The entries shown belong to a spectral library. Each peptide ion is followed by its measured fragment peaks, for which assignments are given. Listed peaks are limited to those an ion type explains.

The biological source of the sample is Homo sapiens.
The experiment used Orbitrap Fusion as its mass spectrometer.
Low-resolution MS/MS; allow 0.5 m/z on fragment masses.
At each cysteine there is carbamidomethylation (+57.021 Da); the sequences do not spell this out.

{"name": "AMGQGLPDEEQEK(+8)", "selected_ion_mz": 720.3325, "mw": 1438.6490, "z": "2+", "peakList": [[137.10, 8, "y(1)-H2O+"], [155.06, 5, "y(1)+"], [175.04, 26, "a(2)+"], [186.03, 9, "b(2)-NH3+"], [203.07, 18, "b(2)+"], [242.09, 7, "b(3)-H2O+"], [243.03, 19, "b(3)-NH3+"], [260.02, 5, "b(3)+"], [266.12, 4, "y(2)-H2O+"], [394.22, 8, "y(3)-H2O+"], [395.19, 9, "y(3)-NH3+"], [412.17, 8, "y(3)+"], [428.11, 4, "b(5)-NH3+"], [441.82, 11, "y(7)++"], [540.19, 5, "b(6)-H2O+"], [541.21, 8, "y(4)+"], [652.22, 4, "y(5)-H2O+"], [670.30, 14, "y(5)+"], [671.28, 6, "y(5)+ isotope"], [785.30, 4, "y(6)+"], [864.33, 7, "y(7)-H2O+"], [881.45, 8, "b(9)-H2O+"], [882.34, 100, "y(7)+"], [883.36, 44, "y(7)+ isotope"], [995.46, 6, "y(8)+"], [1052.40, 25, "y(9)+"], [1053.39, 13, "y(9)+ isotope"], [1237.49, 10, "y(11)+"], [1238.56, 8, "y(11)+ isotope"]]}
Confidence: 99%

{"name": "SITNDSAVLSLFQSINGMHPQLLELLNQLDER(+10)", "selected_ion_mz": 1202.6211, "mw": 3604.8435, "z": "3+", "peakList": [[173.10, 39, "a(2)+"], [185.08, 21, "y(1)+"], [201.09, 17, "b(2)+"], [314.19, 67, "y(2)+"], [601.28, 14, "b(6)-NH3+"], [653.30, 19, "y(5)-NH3+"], [671.31, 17, "b(7)-H2O+"], [689.35, 13, "b(7)+"], [770.36, 19, "b(8)-H2O+"], [784.37, 15, "y(6)+"], [897.43, 16, "y(7)+"], [1015.69, 24, "y(17)++"], [1115.80, 54, "y(19)++"], [1139.53, 21, "y(9)+"], [1170.85, 17, "y(20)-H2O++"], [1252.92, 33, "y(10)+ or y(21)++"], [1309.95, 35, "y(22)++"], [1353.43, 100, "y(23)++"], [1410.00, 100, "y(24)++"], [1494.95, 28, "y(26)++"], [1538.81, 29, "y(27)++"], [1590.80, 81, "y(13)+"], [1591.76, 86, "y(13)+ isotope"], [1703.78, 14, "y(30)++"], [1727.81, 16, "y(14)+"], [1728.86, 20, "y(14)+ isotope"]]}
Confidence: 99%